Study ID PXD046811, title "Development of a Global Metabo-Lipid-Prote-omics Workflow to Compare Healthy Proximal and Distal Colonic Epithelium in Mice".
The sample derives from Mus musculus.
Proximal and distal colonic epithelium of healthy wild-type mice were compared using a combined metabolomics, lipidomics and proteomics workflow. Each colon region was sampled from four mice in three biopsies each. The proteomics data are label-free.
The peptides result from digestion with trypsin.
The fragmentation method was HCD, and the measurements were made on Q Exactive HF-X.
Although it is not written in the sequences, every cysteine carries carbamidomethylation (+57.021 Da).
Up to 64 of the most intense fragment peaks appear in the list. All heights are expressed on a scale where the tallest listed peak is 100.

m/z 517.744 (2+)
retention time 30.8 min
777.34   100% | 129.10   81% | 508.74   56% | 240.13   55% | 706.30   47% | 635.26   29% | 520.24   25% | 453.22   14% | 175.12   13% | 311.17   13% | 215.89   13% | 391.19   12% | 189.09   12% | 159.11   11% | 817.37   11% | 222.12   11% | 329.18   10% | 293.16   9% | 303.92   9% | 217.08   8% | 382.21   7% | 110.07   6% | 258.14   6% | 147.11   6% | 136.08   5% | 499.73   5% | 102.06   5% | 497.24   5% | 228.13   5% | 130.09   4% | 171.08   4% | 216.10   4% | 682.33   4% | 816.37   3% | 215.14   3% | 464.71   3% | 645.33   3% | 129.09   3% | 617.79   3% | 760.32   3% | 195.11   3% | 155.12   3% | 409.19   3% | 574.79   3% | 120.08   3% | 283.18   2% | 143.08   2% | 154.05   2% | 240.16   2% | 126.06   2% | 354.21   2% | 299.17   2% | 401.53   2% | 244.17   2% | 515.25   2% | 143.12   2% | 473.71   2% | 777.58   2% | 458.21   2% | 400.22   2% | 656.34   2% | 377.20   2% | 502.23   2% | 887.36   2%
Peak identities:
175.12: y1
391.19: y3
520.24: y4
635.26: y5
706.30: y6
777.34: y7
453.22: y8^2
258.14: b2
329.18: b3
400.22: b4
515.25: b5
502.23: y4-18
240.13: b2-18
311.17: b3-18
382.21: b4-18
497.24: b5-18
102.06: a1
508.74: prec-18^2
143.08: int(AA)
189.09: int(ES-28)
217.08: int(ES)
Best match: EKAADESER (prob. 99%)
Molecular formula: C40H67N13O19 | Theoretical neutral mass: 1033.4676 Da | Bonds covered: 7 of 8 | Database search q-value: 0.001 | Measured neutral mass: 1033.473 Da